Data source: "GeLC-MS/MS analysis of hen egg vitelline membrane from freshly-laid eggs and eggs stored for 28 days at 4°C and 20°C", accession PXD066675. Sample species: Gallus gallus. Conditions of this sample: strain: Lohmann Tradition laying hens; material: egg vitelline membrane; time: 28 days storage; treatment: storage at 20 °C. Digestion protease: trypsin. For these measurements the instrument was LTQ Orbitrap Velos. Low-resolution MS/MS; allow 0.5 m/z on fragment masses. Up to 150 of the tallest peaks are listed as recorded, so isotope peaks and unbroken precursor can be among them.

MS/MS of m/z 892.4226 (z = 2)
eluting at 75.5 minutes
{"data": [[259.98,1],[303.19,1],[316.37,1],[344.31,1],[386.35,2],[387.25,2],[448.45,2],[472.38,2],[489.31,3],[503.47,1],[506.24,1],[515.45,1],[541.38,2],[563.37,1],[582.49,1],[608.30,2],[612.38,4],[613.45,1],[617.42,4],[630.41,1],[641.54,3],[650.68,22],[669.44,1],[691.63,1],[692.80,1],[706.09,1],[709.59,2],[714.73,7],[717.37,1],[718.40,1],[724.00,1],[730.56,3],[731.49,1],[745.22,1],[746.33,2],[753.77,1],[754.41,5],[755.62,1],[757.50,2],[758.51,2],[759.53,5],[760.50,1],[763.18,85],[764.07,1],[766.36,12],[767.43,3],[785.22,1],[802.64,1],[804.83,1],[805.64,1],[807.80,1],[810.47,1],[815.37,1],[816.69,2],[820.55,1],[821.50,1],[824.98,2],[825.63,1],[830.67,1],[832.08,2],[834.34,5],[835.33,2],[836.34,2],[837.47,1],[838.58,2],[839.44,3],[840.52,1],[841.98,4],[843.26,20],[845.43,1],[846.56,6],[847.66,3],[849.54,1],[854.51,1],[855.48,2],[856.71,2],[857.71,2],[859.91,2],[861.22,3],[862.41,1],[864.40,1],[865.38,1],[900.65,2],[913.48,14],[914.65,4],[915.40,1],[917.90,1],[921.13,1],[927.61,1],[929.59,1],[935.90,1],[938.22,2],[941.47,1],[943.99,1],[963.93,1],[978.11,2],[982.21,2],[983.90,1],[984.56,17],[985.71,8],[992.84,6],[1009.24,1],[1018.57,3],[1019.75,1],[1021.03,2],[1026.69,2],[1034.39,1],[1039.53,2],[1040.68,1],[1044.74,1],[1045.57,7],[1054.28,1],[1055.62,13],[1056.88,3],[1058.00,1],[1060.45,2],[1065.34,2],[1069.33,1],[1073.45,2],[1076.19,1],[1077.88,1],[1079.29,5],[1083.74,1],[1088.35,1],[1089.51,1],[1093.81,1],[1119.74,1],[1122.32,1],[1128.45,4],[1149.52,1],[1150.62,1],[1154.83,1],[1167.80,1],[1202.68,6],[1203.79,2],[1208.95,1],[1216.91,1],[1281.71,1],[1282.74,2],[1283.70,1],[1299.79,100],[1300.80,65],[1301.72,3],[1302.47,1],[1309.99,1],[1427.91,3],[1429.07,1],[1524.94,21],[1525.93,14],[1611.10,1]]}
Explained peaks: 608.30 [y4]; 766.36 [y6]; 913.48 [y7]; 984.56 [y8]; 1055.62 [y9]; 1202.68 [y10]; 1299.79 [y11]; 650.68 [y11++]; 1427.91 [y12]; 1524.94 [y13]; 763.18 [y13++]; 843.26 [y14++]; 1018.57 [b9]; 1282.74 [y11-NH3]; 641.54 [y11-H2O++]; 767.43 [y6 isotope]; 914.65 [y7 isotope]; 985.71 [y8 isotope]; 1019.75 [b9 isotope]; 1203.79 [y10 isotope]; 1283.70 [y11-NH3 isotope]; 1300.80 [y11 isotope]; 1429.07 [y12 isotope]; 1525.93 [y13 isotope]
Putative peptide: VC(cam)PKPFAAFGTC(cam)SWR
Conf.: very strong, 99%
Formula: C81H118N22O20S2 | Calculated monoisotopic mass: 1782.8334 Da | Precursor error: -1.6 ppm | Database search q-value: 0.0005 | Neutral mass: 1782.831 Da